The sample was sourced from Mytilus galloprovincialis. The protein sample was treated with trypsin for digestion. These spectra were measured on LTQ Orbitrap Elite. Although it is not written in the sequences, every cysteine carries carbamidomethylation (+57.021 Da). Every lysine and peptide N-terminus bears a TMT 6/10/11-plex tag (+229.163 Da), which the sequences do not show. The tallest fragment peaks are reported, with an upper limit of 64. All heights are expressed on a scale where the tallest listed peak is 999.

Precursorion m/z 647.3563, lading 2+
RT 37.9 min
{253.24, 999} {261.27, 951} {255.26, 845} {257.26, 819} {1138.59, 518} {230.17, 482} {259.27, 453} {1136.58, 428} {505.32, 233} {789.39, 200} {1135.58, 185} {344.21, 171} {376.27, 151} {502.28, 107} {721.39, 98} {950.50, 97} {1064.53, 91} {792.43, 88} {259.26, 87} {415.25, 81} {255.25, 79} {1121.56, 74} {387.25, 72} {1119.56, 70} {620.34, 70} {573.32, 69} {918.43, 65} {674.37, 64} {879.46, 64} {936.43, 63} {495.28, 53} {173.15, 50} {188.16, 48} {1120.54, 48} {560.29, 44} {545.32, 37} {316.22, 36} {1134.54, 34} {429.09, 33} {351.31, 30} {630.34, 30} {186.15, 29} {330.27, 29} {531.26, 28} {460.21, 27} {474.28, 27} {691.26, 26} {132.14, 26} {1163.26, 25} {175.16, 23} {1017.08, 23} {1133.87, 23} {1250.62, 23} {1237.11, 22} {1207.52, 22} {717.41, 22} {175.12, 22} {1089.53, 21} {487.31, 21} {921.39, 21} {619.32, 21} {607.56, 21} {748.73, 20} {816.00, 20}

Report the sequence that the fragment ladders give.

The 2+ precursor at m/z 647.3563 corresponds to a neutral mass of 1292.698 Da.

y-ion series, C-terminus onward, starting at 19.018 (water plus a proton):
y1 376.27: +357.25 = K(+229.16)
y2 505.32: +129.05 = E
y3 620.34: +115.02 = D
y4 721.39: +101.05 = T
y5 792.43: +71.04 = A
y6 879.46: +87.03 = S
y7 950.50: +71.04 = A
Spacing between the final y ion and MH+: 343.21 = N with the terminal +229.16

b series, reading in from the N-terminus, initial value a proton (1.007):
b1 344.21: +343.20 = N with the terminal +229.16
b2 415.25: +71.04 = A
b3 502.28: +87.03 = S
b4 573.32: +71.04 = A
b5 674.37: +101.05 = T
b6 789.39: +115.02 = D
From the final b ion to the full peptide (MH+, water subtracted): 486.30 = a gap that could be E + K(+229.16)

Peptide matched to the spectrum: NASATDEK, computed mass 1292.698 Da.

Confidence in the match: 99%
Peak annotations: 376.27 = y1; 505.32 = y2; 620.34 = y3; 721.39 = y4; 792.43 = y5; 879.46 = y6; 950.50 = y7; 344.21 = b1; 415.25 = b2; 502.28 = b3; 573.32 = b4; 674.37 = b5; 789.39 = b6; 487.31 = y2-H2O; 316.22 = a1; 387.25 = a2; 474.28 = a3; 545.32 = a4; 230.17 = whole tag